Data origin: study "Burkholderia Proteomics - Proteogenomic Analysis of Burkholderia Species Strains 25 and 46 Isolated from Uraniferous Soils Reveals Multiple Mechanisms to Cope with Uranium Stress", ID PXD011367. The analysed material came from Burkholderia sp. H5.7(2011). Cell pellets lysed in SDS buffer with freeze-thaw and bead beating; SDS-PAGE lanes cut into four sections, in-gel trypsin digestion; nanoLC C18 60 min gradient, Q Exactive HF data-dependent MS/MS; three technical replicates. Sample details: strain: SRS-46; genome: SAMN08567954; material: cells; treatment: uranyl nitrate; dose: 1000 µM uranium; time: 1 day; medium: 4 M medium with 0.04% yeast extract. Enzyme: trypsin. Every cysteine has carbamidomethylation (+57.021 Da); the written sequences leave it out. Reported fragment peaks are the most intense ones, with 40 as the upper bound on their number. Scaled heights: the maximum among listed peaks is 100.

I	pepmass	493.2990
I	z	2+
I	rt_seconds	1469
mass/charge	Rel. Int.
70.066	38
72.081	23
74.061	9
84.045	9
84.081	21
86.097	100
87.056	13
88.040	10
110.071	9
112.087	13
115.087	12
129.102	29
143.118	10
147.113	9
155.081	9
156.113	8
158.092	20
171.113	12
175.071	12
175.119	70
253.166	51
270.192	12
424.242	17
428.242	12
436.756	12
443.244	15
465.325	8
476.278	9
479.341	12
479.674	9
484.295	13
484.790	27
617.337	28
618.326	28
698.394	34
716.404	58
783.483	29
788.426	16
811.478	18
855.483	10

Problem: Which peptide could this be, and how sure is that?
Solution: LRVSNAGLR
Confidence: very strong, 99%

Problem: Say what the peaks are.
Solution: 72.08 (immonium V) | 86.10 (immonium L/I) | 87.06 (immonium N) | 112.09 (immonium R-NH3) | 143.12 (internal GL-CO) | 158.09 (y1-NH3) | 171.11 (internal GL) | 175.12 (y1) | 253.17 (b2-NH3) | 270.19 (b2) | 428.24 (y8-NH3^2+) | 436.76 (y8^2+) | 484.30 (precursor-H2O^2+) | 484.79 (precursor-NH3^2+) | 617.34 (y6) | 698.39 (b7) | 716.40 (y7) | 783.48 (a8) | 811.48 (b8) | 855.48 (y8-NH3)

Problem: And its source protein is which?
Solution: Large ribosomal subunit protein bL28 (rpmB, A0AA88Z558, Burkholderia cepacia), residues 49 to 57 (other genes whose proteins hold it: 1).